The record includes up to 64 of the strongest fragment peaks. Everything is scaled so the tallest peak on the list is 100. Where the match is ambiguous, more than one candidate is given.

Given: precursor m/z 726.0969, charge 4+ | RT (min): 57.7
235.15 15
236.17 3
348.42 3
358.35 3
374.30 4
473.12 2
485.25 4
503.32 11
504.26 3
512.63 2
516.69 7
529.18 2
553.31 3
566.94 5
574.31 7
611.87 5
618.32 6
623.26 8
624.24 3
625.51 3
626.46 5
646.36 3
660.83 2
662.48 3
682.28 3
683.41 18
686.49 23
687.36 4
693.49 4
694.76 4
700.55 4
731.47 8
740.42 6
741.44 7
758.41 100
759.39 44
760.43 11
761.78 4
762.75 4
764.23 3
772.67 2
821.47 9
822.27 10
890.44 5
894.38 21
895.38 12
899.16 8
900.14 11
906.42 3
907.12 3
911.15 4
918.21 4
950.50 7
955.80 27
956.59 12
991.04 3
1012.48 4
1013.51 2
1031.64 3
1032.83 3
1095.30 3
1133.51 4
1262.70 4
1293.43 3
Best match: LATDKNDPHLC[Carbamidomethyl]DFIETHYLDEQVK [secure]
PTMs: carbamidomethylation on C11 | Formula: C127H193N33O43S | Theoretical neutral mass: 2900.3651 Da | Intensity explained: 54% | Precursor neutral mass: 2900.358 Da | Residues whose order the peaks leave open: L1-D7, C11-E15, Q22-K24
Peaks accounted for: 374.30 y3+, 503.32 y4+, 618.32 y5+, 731.47 y6+, 894.38 y7+, 1031.64 y8+, 566.94 y9++, 899.16 y14++, 955.80 y15++, 683.41 y16+++, 758.41 b7+, 553.31 b10++, 740.42 b7-H2O+, 741.44 b7-NH3+, 504.26 y4+ iso1, 759.39 b7+ iso1, 895.38 y7+ iso1

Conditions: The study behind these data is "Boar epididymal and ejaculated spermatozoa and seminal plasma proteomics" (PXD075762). Species: Sus scrofa domesticus. Sample details: strain: Pietrain; material: epididymal spermatozoa; health: mature fertile; fraction: gel band 15; extract: SDS extraction, SDS-PAGE in-gel tryptic digest. Proteins were proteolysed with trypsin. Spectra from LTQ Orbitrap Velos, fragmentation method CID. Low-resolution MS/MS; allow 0.5 m/z on fragment masses.